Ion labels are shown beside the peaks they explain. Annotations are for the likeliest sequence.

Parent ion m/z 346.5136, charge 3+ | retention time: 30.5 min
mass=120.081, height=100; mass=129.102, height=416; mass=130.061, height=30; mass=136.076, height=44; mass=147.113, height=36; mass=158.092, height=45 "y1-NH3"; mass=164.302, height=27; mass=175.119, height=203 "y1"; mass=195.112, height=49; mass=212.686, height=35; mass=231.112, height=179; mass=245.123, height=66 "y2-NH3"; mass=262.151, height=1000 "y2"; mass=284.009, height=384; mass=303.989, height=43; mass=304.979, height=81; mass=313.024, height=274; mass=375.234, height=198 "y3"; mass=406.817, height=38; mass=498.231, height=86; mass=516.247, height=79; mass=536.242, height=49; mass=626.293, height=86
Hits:
1. (+43.01)-MSLKC(+57.02)LSR [0.65]
2. EFKEEISR [0.15]
Measured neutral mass: 1036.519 Da

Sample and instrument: Organism: Homo sapiens. Fragmentation method: HCD.